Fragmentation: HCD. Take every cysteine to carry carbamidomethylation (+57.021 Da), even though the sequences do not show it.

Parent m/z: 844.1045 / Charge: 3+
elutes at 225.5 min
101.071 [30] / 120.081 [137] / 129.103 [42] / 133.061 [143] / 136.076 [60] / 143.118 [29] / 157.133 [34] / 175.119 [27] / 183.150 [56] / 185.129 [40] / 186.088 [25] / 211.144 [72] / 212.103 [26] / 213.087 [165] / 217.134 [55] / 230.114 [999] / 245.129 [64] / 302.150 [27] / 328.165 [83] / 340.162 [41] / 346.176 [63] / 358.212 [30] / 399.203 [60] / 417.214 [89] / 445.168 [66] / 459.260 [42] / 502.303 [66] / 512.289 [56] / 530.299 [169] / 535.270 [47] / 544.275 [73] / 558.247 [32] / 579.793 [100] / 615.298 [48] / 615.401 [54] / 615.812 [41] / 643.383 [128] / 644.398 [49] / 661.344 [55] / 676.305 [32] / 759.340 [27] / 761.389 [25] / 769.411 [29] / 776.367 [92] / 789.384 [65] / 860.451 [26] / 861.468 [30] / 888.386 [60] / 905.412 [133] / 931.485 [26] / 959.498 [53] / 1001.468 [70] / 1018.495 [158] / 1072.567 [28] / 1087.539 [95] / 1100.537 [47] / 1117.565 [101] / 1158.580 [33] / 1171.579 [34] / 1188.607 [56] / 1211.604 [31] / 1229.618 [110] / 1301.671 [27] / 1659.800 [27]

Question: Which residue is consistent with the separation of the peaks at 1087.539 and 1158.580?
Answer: Gap: 71.041 | Match: alanine (A) | Residue mass: 71.037

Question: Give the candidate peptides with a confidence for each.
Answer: LPFTALGSGQDAALAVLEDRFQPN (prob. 99%)

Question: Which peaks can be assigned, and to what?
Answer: {"230.114": "y2", "530.299": "b5", "213.087": "y2-NH3", "1018.495": "y8", "133.061": "y1", "120.081": "Imm-F", "905.412": "y7", "643.383": "b6", "1229.618": "b13", "1117.565": "y9", "1087.539": "b11", "776.367": "y6", "417.214": "int. PFTA", "328.165": "int. PFT-H2O", "211.144": "b2", "1001.468": "y8-NH3", "502.303": "a5", "245.129": "int. PF", "346.176": "int. PFT", "888.386": "y7-NH3", "183.150": "a2", "512.289": "b5-H2O", "1188.607": "y10", "217.134": "int. PF-CO", "661.344": "y5", "1100.537": "y9-NH3", "459.260": "b4", "340.162": "y3-H2O", "185.129": "int. AL", "157.133": "int. AL-CO", "1171.579": "y10-NH3", "1158.580": "b12", "1211.604": "b13-H2O", "358.212": "b3", "101.071": "Imm-Q", "759.340": "y6-NH3", "1301.671": "y11", "212.103": "y2-H2O", "186.088": "int. GQ"}

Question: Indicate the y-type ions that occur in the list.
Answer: y1, y2, y5, y6, y7, y8, y9, y10 and y11.

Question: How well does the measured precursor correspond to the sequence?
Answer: Calculated m/z 844.1027 implies an error of +2.1 ppm.